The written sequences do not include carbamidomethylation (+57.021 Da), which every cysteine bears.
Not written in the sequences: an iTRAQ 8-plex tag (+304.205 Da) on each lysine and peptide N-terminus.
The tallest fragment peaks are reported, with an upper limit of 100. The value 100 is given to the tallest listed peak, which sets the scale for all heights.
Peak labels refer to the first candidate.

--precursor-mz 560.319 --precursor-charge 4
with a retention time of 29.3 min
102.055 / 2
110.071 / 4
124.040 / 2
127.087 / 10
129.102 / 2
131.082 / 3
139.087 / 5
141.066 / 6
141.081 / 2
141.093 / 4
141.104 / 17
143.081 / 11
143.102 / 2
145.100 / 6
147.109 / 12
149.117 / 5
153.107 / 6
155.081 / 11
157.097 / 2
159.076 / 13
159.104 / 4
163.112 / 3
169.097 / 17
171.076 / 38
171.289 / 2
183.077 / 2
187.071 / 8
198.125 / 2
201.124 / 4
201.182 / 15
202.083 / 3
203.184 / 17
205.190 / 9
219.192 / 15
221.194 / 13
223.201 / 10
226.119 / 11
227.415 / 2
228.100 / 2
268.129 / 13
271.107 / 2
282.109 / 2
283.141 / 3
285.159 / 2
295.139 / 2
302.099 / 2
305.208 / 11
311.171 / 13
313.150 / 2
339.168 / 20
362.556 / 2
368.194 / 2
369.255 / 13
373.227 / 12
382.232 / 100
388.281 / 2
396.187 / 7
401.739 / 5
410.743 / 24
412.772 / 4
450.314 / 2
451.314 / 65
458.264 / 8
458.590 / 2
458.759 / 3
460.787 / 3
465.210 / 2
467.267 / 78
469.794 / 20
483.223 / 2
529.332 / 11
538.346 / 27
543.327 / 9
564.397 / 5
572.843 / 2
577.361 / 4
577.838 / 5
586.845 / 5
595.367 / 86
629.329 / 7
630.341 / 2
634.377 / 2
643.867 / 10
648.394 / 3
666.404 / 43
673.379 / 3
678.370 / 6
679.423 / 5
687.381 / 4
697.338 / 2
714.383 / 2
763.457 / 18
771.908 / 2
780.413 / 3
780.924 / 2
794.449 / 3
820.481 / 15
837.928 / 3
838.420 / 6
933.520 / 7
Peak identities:
ion	m/z
y1	451.314
y2	564.397
y3	679.423
y4	794.449
b1^2	369.255
b2^2	412.772
b3^2	469.794
b4^2	543.327
b5^2	586.845
b6^2	643.867
b7^2	687.381
b9^2	780.413
b10^2	837.928
b3-H2O^2	460.787
b5-H2O^2	577.838
b7-H2O^2	678.370
b8-NH3^2	714.383
cleaved tag	305.208
Matches:
1. KSNFSNSADDIK (99%)
Modified residues: only the fixed ones
Elemental formula: C76[13C]21H160N25[15N]3O31
Matched intensity: 17%
Bond coverage: 11 of 11
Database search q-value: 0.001
Protein's organism: Capra hircus
Measured neutral mass: 2237.247 Da
Stretches of unproven order: none

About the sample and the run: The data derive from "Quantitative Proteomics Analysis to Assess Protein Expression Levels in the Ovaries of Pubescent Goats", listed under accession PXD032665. Biological source: Capra hircus. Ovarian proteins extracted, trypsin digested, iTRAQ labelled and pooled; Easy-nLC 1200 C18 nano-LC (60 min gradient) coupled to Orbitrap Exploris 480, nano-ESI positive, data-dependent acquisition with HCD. Conditions of this sample: strain: Anhui white goat; material: ovary; itraq mix: prepubertal and pubertal ovaries. Digested with trypsin.